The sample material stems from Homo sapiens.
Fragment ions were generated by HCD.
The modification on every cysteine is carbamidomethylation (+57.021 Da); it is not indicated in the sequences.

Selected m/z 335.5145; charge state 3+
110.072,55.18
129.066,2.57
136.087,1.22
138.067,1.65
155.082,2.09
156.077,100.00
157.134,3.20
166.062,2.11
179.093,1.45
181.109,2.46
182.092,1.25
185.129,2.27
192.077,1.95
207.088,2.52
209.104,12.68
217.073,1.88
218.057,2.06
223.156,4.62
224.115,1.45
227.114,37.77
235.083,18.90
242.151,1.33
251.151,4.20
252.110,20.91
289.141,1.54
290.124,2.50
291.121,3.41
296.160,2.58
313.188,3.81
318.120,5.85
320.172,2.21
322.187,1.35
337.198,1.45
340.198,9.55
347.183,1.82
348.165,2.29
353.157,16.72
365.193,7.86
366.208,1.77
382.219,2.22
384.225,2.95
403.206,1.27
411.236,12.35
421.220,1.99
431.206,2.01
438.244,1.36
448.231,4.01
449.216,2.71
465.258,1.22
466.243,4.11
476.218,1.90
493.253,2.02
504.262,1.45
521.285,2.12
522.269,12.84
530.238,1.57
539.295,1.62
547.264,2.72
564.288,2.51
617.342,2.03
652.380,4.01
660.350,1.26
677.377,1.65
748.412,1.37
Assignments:
156.077  y1
110.072  H immonium
227.114  y2
252.110  internal NH
353.157  b3
522.269  y5-NH3
209.104  y2-H2O
411.236  y4
340.198  y3
365.193  internal NHI
223.156  internal HI-CO
251.151  internal HI
466.243  b4
652.380  y6
448.231  b4-H2O
313.188  internal IQA
157.134  internal AL-CO
384.225  internal QALA
449.216  b4-NH3
185.129  internal AL
493.253  internal NHIQ
138.067  y1-H2O
539.295  y5
289.141  b5-NH3++
224.115  internal NH-CO
438.244  a4
322.187  y3-H2O
242.151  internal IQ
Putative peptide: TNHIQALAH
Probability: 99%
Other possibilities: none in contention
Backbone bonds with an ion: 6 of 8; Protein: Glucokinase regulatory protein (GCKR, Q14397); Position in protein: 430-438; Organism: Homo sapiens; Stretches of unproven order: T1-H3